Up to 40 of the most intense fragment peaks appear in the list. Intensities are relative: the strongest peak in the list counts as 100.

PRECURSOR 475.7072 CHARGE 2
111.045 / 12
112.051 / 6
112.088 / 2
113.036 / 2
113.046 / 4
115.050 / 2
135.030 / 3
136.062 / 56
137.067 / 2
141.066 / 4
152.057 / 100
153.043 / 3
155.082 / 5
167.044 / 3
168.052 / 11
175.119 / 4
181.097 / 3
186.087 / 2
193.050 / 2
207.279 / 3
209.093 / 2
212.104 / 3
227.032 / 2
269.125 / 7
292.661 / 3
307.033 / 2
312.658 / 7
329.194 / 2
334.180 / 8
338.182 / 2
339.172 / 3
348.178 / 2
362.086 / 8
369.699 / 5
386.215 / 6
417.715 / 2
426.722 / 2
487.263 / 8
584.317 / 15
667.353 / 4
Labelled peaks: 175.119 -> y1 +R, 329.194 -> y3 +GP, 386.215 -> y4 +G, 487.263 -> y5 +T, 584.317 -> y6 +P, 292.661 -> y6(2+), 115.050 -> b2 +GG, 186.087 -> b3 +A, 667.353 -> y7-H3PO4, 334.180 -> y7-H3PO4(2+), 369.699 -> y8-H3PO4(2+), 269.125 -> b4-H3PO4, 426.722 -> precursor-H3PO4(2+), 212.104 -> GGP internal, 112.088 -> imm(R-NH3)
Proposed sequence: GGAT[+79.9663]PTGGPR [0.99]
PTMs: phosphorylation on T4
Formula: C35H60N13O16P
Theoretical neutral mass: 949.4019 Da
Mass error: -2.1 ppm
Matched intensity: 23%
Backbone bonds with an ion: 7 of 9
Protein: Microtubule-associated protein RP/EB family member 1 (NCU00243, Q7RZW8)
Position in protein: 143-152
Taxon: Neurospora crassa
Observed mass: 949.400 Da
Specificity: one end was not made by the enzyme

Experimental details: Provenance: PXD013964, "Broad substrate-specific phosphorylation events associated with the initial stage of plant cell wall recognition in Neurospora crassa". The sample originates from Neurospora crassa. Digestion was done with trypsin. Acquisition was done on Q Exactive.